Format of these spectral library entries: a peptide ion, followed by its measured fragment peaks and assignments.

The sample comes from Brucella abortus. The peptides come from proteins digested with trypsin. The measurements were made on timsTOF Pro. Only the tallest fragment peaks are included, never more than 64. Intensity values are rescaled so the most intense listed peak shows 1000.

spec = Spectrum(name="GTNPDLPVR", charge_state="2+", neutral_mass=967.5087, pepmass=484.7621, data={212.1032: 60, 233.1374: 45, 235.0175: 58, 251.1471: 45, 257.1604: (60, "y(2)-NH3"), 261.1244: 48, 272.1749: 99, 279.0793: 58, 285.1407: 48, 289.6493: 95, 292.1436: 48, 294.6444: 62, 309.1545: 51, 321.2260: 49, 326.1770: 50, 336.1528: 58, 337.1591: 65, 338.1805: 45, 340.1490: 44, 341.1428: 45, 348.2043: 47, 349.7100: 45, 351.1833: 48, 353.6984: 53, 354.1691: 50, 354.2137: (48, "y(3)-NH3"), 355.1412: 52, 355.2517: 55, 363.1599: 46, 371.2391: (229, "y(3)"), 388.7001: 118, 389.2046: 164, 395.1907: 45, 403.2080: 45, 405.7271: (43, "y(7) 2+"), 409.1788: 55, 410.1729: 43, 425.2378: (57, "internal-DLPV"), 436.7206: 58, 447.0998: 48, 460.1689: 49, 460.2436: 45, 463.7255: 69, 468.2548: 59, 475.6891: 68, 476.2626: 72, 500.2670: 516, 567.2637: 90, 597.2712: 57, 599.3467: (152, "y(5)"), 607.2902: 47, 614.3076: 212, 646.3287: 52, 679.3799: (68, "y(6)-NH3"), 696.3748: 62, 696.4022: (1000, "y(6)"), 720.3703: 45, 729.3354: 194, 740.3076: 161, 753.3553: 45, 810.4455: (65, "y(7)"), 811.4412: 68, 813.4091: 51, 833.4248: 86})
ID confidence: high, 98%

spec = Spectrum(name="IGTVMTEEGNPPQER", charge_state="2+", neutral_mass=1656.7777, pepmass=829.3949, data={304.1576: (109, "y(2)"), 339.1072: 92, 351.1655: 109, 370.6214: 125, 394.1463: 102, 403.0204: 143, 415.1654: 85, 415.1912: (185, "y(3)-NH3"), 428.2768: 136, 448.9534: 150, 484.2581: (85, "b(5)-H2O"), 490.1617: 157, 519.2342: (104, "y(9)-H2O 2+"), 529.2702: (90, "y(4)"), 531.2028: 90, 559.4639: 173, 582.2469: 99, 601.7420: 247, 609.3210: 42, 626.3284: (852, "y(5)"), 626.3601: 53, 669.4059: 83, 671.8171: 134, 685.3099: (72, "y(12)-NH3 2+"), 692.8087: 189, 699.7785: 122, 703.8771: 148, 730.3242: 95, 738.3315: 157, 740.3682: (60, "y(6)"), 749.3185: 79, 773.8557: 141, 775.3234: 55, 777.2867: 83, 797.3924: (570, "y(7)"), 843.3702: 134, 845.3903: 115, 867.1082: 83, 906.3956: 32, 919.3759: 60, 926.4332: (74, "y(8)"), 934.3885: 25, 951.4268: 127, 988.4478: 32, 1016.4424: 353, 1032.4723: (376, "b(10)"), 1033.4320: 55, 1156.5222: (173, "y(10)"), 1157.5011: 125, 1157.5410: 189, 1177.5510: 67, 1289.5291: 74, 1341.6852: 79, 1571.6600: 32, 1657.7977: 1000})
ID confidence: high, 99%

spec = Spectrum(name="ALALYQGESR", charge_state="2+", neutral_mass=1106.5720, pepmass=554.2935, data={243.9247: 50, 254.1550: 41, 256.1671: (88, "b(3)"), 262.1489: (136, "y(2)"), 287.0129: 55, 293.6667: 73, 315.2007: 64, 328.2084: 53, 343.1639: 89, 369.2143: 74, 369.2417: 71, 371.2314: 45, 393.1472: 42, 405.5676: 61, 427.1862: 52, 437.7272: 59, 438.6752: 88, 448.1920: 67, 448.2132: (164, "y(4)"), 448.2281: 85, 466.7004: 82, 476.2592: 47, 502.2785: 54, 504.2216: 42, 504.3174: 65, 505.3281: 79, 511.7774: 64, 514.2307: 61, 530.2726: 50, 534.3027: 67, 545.2917: (61, "precursor-H2O 2+"), 546.3128: 63, 552.3067: 49, 556.2885: 60, 558.3258: 42, 559.2497: (230, "y(5)-NH3"), 559.2766: 43, 567.3082: 48, 576.2728: (284, "y(5)"), 578.2722: 42, 578.2875: 41, 589.3374: 52, 598.3712: 54, 605.3133: 61, 609.3211: 63, 626.2532: 50, 627.3227: 213, 674.3520: 45, 694.3768: 55, 702.3614: 47, 716.4229: 53, 722.3132: (203, "y(6)-NH3"), 726.4181: 41, 739.3342: (1000, "y(6)"), 740.3940: 48, 740.4237: 95, 767.3630: 42, 803.4496: 45, 832.4624: 72, 835.3989: (84, "y(7)-NH3"), 852.4175: (530, "y(7)"), 908.4420: 42, 923.4579: (648, "y(8)"), 960.4894: 42})
ID confidence: high, 99%

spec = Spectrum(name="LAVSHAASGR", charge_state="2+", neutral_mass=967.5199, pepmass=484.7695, data={209.1043: (23, "internal-HA"), 225.0983: (32, "internal-SH"), 251.1748: 18, 264.1707: 17, 277.1699: 23, 278.1225: 23, 284.1949: (17, "b(3)"), 296.1372: (25, "internal-SHA"), 324.1671: (42, "internal-VSH"), 342.6712: 24, 343.2343: (17, "a(4)"), 348.6655: 18, 350.1840: 20, 368.2139: 16, 371.2283: (18, "b(4)"), 375.6901: 16, 383.6980: (66, "y(8)-H2O 2+"), 390.2124: (224, "y(4)"), 395.2026: (91, "internal-AVSH"), 405.1850: 15, 428.2267: (281, "y(9) 2+"), 438.2475: 14, 443.2542: 16, 444.2279: (16, "y(5)-NH3"), 455.2362: 17, 461.2471: (538, "y(5)"), 462.2093: 15, 464.2099: 16, 466.2459: 55, 471.2281: 27, 475.7594: (30, "precursor-H2O 2+"), 476.7673: 55, 480.2998: 48, 480.3141: 21, 481.2962: 24, 490.2796: (28, "b(5)-H2O"), 508.2903: (47, "b(5)"), 552.3402: 17, 561.3137: (24, "b(6)-H2O"), 563.2759: 15, 564.2835: 15, 568.2855: 16, 580.3190: 16, 581.3341: 15, 583.3212: 16, 596.3214: 32, 598.3069: (605, "y(6)"), 598.3340: 23, 610.2909: 14, 615.9922: 22, 650.3447: 14, 651.3102: 15, 666.3273: 68, 667.3206: (26, "y(7)-H2O"), 685.3401: (1000, "y(7)"), 687.3220: 15, 737.4024: (33, "b(8)"), 768.3843: 22, 784.4059: (516, "y(8)"), 794.3838: 14, 812.4294: 14, 837.4384: (19, "y(9)-H2O"), 855.4391: (31, "y(9)"), 968.5287: (820, "precursor")})
ID confidence: high, 99%

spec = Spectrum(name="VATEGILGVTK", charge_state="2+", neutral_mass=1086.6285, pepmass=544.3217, data={231.0964: (38, "internal-TE"), 244.1622: (27, "a(3)"), 248.1550: 69, 248.1616: (69, "y(2)"), 254.1511: (36, "b(3)-H2O"), 255.1380: 32, 258.1441: (41, "internal-GVT"), 272.1286: 28, 272.1590: (59, "b(3)"), 288.1220: 31, 313.1461: 31, 347.2240: (49, "y(3)"), 359.1484: 36, 373.2069: (97, "a(4)"), 381.2105: 28, 383.1937: (63, "b(4)-H2O"), 385.2466: 27, 391.2373: 28, 394.2032: 36, 401.2050: (56, "b(4)"), 404.2527: (152, "y(4)"), 409.7528: 29, 412.2926: 62, 413.7373: 35, 427.1012: 36, 427.1765: 27, 437.2370: 27, 441.2594: 28, 441.6986: 36, 441.7718: 34, 445.7979: 52, 456.2504: 53, 458.2268: (43, "b(5)"), 493.2870: 32, 514.2919: 69, 517.3019: 29, 517.3350: (449, "y(5)"), 526.3053: 100, 527.2830: 30, 535.3145: (412, "precursor-H2O 2+"), 539.3067: 29, 540.3663: 32, 553.3040: (159, "b(6)-H2O"), 568.3308: 26, 598.3130: 27, 610.3287: 36, 623.3123: 31, 630.4163: (193, "y(6)"), 652.3633: 56, 670.3694: 56, 687.4400: (1000, "y(7)"), 698.3885: 31, 723.4055: (35, "b(8)-H2O"), 741.4243: (31, "b(8)"), 798.4780: (81, "y(8)-H2O"), 816.4791: (488, "y(8)"), 882.5162: 78, 899.5182: (243, "y(9)-H2O"), 917.5302: (991, "y(9)"), 952.5347: 55, 970.5612: (369, "y(10)-H2O"), 988.5660: (314, "y(10)"), 1070.6216: 168, 1085.6084: 84})
ID confidence: high, 99%